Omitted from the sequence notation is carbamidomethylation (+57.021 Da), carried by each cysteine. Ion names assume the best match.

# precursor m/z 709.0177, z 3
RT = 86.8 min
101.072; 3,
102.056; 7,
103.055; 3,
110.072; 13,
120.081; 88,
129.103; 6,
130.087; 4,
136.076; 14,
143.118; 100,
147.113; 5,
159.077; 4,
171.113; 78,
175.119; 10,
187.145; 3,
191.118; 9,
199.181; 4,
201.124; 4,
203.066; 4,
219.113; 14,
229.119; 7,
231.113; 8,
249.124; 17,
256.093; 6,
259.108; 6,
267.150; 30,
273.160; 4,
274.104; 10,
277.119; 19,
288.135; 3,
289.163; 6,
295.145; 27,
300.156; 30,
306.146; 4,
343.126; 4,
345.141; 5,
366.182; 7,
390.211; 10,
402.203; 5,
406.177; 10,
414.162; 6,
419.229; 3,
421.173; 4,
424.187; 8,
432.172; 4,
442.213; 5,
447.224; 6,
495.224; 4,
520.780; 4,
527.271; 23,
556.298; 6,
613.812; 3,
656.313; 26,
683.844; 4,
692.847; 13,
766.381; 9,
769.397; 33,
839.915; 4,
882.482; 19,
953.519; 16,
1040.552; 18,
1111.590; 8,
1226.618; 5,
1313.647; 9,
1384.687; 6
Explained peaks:
175.119	y1+
289.163	y2+
390.211	y3+
527.271	y4+
656.313	y5+
769.397	y6+
882.482	y7+
953.519	y8+
1040.552	y9+
520.780	y9++
1111.590	y10+
556.298	y10++
1226.618	y11+
613.812	y11++
1313.647	y12+
1384.687	y13+
692.847	y13++
766.381	y14++
839.915	y15++
171.113	b2+
300.156	b3+
447.224	b4+
683.844	y13-H2O++
143.118	a2+
419.229	a4+
159.077	internal AS
191.118	internal FA-CO
201.124	internal VE-CO
203.066	internal SD
219.113	internal FA
229.119	internal VE
249.124	internal EF-CO
256.093	internal ASD-H2O
259.108	internal EF-H2O
267.150	internal FF-CO
274.104	internal ASD
277.119	internal EF
288.135	internal FAS-H2O
295.145	internal FF
306.146	internal FAS
345.141	internal ASDA
366.182	internal FFA
406.177	internal EFF-H2O
421.173	internal FASD
424.187	internal EFF
442.213	internal FFF
102.056	imm. E
110.072	imm. H
120.081	imm. F
Top hit: AVEFFFASDASAIIEHTNR
Confidence: confident
Alternative assignments: -
Calculated mass: 2124.0276 Da | Precursor mass error: +1.7 ppm | Share of listed intensity explained: 91% | Backbone bonds with an ion: 17 of 18 | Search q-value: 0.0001 | Protein: Glutamine--fructose-6-phosphate aminotransferase [isomerizing] 2 (GFPT2, O94808) | Species: Homo sapiens | Order not shown by the fragments: A1-V2

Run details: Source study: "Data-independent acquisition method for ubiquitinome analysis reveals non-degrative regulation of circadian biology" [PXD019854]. The origin of the sample is Homo sapiens. Digestion: trypsin. Which instrument and fragmentation? Q Exactive and HCD.